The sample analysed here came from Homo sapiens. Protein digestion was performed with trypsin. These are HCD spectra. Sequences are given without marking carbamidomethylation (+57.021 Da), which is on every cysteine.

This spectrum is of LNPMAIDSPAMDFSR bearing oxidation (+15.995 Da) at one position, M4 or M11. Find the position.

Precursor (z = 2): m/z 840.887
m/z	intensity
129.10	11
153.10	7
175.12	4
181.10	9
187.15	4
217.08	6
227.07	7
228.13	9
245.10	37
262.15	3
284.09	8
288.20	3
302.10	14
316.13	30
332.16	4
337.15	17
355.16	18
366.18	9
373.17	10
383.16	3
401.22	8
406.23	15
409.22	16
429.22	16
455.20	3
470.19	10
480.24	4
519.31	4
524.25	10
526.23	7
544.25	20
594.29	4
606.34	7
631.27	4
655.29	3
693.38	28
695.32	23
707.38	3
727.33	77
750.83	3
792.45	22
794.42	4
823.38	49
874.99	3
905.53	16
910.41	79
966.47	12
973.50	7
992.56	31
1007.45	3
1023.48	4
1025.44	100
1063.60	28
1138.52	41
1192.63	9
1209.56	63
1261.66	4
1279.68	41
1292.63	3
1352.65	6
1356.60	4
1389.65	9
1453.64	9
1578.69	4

The peptide is LNPM(+15.99)AIDSPAMDFSR, with the modification on M4. M4, not M11, is consistent with y8 at 910.41, y9 at 1025.44 and y11 at 1209.56.

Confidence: confident
Assignments:
m/z 175.12: y1
m/z 228.13: b2
m/z 245.10: int. PM(+15.99)
m/z 262.15: y2
m/z 316.13: int. PM(+15.99)A
m/z 332.16: int. M(+15.99)AI
m/z 409.22: y3
m/z 429.22: int. PM(+15.99)AI
m/z 455.20: b4-NH3
m/z 524.25: y4
m/z 526.23: b5-NH3
m/z 544.25: int. PM(+15.99)AID
m/z 655.29: y5
m/z 707.38: b7-CH4SO
m/z 727.33: y13++
m/z 823.38: y7
m/z 910.41: y8
m/z 1025.44: y9
m/z 1138.52: y10
m/z 1209.56: y11
m/z 1356.60: y12
m/z 1389.65: y13-CH4SO
m/z 1453.64: y13